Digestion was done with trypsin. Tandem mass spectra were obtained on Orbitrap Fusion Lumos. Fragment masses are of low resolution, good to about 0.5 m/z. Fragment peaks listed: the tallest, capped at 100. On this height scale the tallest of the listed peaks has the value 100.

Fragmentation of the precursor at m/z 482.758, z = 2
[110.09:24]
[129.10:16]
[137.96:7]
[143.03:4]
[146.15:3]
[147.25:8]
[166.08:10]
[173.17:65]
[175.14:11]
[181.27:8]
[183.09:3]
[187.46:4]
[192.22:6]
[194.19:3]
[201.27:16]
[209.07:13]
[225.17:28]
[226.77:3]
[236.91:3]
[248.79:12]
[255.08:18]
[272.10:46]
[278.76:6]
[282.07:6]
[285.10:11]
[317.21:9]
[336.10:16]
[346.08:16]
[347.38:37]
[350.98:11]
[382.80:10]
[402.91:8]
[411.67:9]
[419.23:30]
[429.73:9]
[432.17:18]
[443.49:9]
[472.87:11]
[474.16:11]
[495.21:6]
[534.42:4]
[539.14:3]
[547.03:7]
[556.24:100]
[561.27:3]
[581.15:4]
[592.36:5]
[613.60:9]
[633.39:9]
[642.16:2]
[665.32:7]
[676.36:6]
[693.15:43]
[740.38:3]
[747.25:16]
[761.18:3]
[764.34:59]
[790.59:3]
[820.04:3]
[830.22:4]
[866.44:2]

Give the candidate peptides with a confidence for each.
  TVAHHFPR (secure)

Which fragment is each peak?
556.24 [y4], 173.17 [a2], 764.34 [y6], 272.10 [y2 or b3], 693.15 [y5 or b6], 347.38 [y5^2 or b6^2], 419.23 [y3], 110.09 [H immonium], 255.08 [y2-NH3 or b3-NH3], 432.17 [y7^2], 175.14 [y1], 382.80 [y6^2], 665.32 [a6], 278.76 [y4^2], 539.14 [y4-NH3], 183.09 [b2-H2O]

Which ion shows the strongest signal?
Ion: y4. m/z: 556.24. Corresponds to the last 4 residues (HFPR), charge 1+.

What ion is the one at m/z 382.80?
Ion: y6^2. m/z: 382.80. Corresponds to the last 6 residues (AHHFPR), charge 2+.

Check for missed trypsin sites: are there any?
None present.

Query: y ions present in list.
y1, y3, y4, y6 and y7.